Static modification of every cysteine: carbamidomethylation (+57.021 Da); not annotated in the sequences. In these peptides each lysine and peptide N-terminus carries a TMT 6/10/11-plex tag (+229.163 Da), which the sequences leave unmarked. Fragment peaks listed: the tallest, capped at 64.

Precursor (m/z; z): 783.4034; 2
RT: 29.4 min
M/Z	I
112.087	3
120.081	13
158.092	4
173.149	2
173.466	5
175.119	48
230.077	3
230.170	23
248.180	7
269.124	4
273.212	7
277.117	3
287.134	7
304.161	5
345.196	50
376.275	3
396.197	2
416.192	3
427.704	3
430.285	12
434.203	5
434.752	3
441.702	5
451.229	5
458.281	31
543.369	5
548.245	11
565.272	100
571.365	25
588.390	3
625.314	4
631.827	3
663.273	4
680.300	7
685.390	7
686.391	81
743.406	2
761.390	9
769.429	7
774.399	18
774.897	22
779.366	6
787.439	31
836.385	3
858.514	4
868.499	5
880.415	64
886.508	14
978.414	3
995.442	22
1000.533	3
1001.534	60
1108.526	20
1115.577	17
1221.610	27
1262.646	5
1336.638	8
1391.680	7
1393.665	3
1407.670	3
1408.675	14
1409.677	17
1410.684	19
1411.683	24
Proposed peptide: DLLDTVDNFER - 0.99
Formula: C65[13C]4H109N16[15N]O24; Theoretical neutral mass: 1564.7936 Da; Source protein: GrpE protein homolog (CTHT_0016060, G0S257); Organism: Chaetomium thermophilum; Precursor neutral mass: 1564.792 Da
Fragment annotation:
y1 +R 175.119
y2 +E 304.161
y3 +F 451.229
y4 +N 565.272
y5 +D 680.300
y6 +V 779.366
y7 +T 880.415
y8 +D 995.442
y9 +L 1108.526
y10 +L 1221.610
b1 +D 345.196
b2 +L 458.281
b3 +L 571.365
b4 +D 686.391
b5 +T 787.439
b6 +V 886.508
b7 +D 1001.534
b8 +N 1115.577
b9 +F 1262.646
b10 +E 1391.680
y1-NH3 158.092
y2-NH3 287.134
y3-NH3 434.203
y4-NH3 548.245
y5-NH3 663.273
y8-NH3 978.414
b5-H2O 769.429
b6-H2O 868.499
a2 430.285
a3 543.369
a6 858.514
precursor-H2O++ 774.399
precursor-NH3++ 774.897
int DN 230.077
int FE 277.117
Imm-R-NH3 112.087
Imm-F 120.081
tag ion 230.170

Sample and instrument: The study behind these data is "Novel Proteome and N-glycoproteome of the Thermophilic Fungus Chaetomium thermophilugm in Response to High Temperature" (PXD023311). The sample derives from Thermochaetoides thermophila. Sample conditions: strain: CGMCC 3.17990; material: mycelium; medium: CCM medium; time: 3 days growth; temperature: 30, 50 and 55 °C mixed in one TMT set; fraction: 4. Enzyme used for proteolysis: trypsin. Acquisition: HCD on Q Exactive Plus.